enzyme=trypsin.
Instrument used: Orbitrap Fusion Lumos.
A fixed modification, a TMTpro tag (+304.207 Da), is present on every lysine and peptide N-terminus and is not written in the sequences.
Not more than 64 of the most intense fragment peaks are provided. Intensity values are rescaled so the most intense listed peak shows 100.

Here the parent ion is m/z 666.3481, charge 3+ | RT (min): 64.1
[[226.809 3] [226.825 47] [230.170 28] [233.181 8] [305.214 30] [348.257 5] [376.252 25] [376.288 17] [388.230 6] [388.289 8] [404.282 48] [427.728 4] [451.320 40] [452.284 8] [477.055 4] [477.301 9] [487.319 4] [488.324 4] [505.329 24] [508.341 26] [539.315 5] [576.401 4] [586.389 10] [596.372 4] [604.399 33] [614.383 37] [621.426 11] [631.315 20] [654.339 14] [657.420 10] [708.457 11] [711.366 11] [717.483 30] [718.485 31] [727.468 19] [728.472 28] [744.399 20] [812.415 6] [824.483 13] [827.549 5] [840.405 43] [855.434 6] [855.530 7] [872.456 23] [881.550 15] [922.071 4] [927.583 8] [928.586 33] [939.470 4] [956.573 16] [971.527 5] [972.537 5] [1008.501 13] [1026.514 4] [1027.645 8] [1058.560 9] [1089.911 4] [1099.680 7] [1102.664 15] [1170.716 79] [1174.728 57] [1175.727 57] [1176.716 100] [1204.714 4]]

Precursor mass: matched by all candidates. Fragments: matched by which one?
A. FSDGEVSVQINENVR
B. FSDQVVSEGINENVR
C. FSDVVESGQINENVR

Option A: FSDGEVSVQINENVR.

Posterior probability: 0.99
Identified fragments:
388.230: y3
631.315: y5
744.399: y6
872.456: y7
971.527: y8
1058.560: y9
452.284: b1
539.315: b2
654.339: b3
711.366: b4
840.405: b5
939.470: b6
1026.514: b7
855.434: y7-17
427.728: y7-18(2+)
1008.501: b7-18
812.415: a5
305.214: whole tag
972.537: y8 M+1
Probably co-isolated: ATFSLGK, charge 2, m/z 666.41; its peaks: y1 451.320, b2 477.301, y2 508.341, y3 621.426, y4 708.457, b5 824.483, y5 855.530, y6 956.573